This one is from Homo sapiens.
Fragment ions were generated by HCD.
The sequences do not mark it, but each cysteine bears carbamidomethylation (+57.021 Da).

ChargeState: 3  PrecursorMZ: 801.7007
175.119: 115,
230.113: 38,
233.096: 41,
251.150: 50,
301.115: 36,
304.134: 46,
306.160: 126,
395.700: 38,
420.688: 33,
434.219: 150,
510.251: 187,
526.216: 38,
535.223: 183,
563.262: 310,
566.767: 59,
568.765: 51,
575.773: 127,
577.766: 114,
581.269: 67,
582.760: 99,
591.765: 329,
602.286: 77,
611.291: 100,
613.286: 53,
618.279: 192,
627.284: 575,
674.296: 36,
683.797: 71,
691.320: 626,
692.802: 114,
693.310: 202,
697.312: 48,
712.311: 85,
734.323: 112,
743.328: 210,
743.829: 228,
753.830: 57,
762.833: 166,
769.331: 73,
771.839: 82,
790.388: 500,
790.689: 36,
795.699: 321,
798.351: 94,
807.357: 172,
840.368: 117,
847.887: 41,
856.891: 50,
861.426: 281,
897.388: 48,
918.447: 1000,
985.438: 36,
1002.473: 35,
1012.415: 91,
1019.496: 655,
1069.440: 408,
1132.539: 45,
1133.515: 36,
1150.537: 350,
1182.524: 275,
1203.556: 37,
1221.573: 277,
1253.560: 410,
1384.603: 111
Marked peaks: {"y1+": 175.119, "y2+": 306.160, "y3+": 434.219, "y4+": 563.262, "y5+": 691.320, "y6+": 790.388, "y6++": 395.700, "y7+": 861.426, "y8+": 918.447, "y9+": 1019.496, "y9++": 510.251, "y10+": 1150.537, "y10++": 575.773, "y11+": 1221.573, "y11++": 611.291, "y23++": 1133.515, "b2+": 251.150, "b6+": 581.269, "b7+": 712.311, "b8+": 769.331, "b9+": 840.368, "b9++": 420.688, "b10+": 897.388, "b11+": 1012.415, "b12+": 1069.440, "b12++": 535.223, "b13+": 1182.524, "b13++": 591.765, "b14+": 1253.560, "b14++": 627.284, "b15+": 1384.603, "b15++": 692.802, "b16++": 743.328, "b17++": 771.839, "b18++": 807.357, "b19++": 856.891, "b21++": 985.438, "y5-NH3+": 674.296, "y9-NH3+": 1002.473, "y10-H2O++": 566.767, "y11-H2O+": 1203.556, "y11-H2O++": 602.286, "b12-H2O++": 526.216, "b13-H2O++": 582.760, "b14-H2O++": 618.279, "b15-H2O++": 683.797, "b16-H2O++": 734.323, "b17-H2O++": 762.833, "b18-H2O++": 798.351, "b19-H2O++": 847.887, "prec-H2O+++": 795.699, "TGA internal": 230.113, "MT internal": 233.096, "GAGD internal": 301.115, "AMT internal": 304.134, "b16++ M+1": 743.829}
Best match: HIGSGEMGAGDGLAMTGAVQEQMR, probability 0.99
Mass error: +1.1 ppm | Cleavages seen: 20 of 23 | Protein: CDC42 small effector protein 1 (CDC42SE1, Q9NRR8) | Taxon: Homo sapiens | Order taken from the database: G3-E6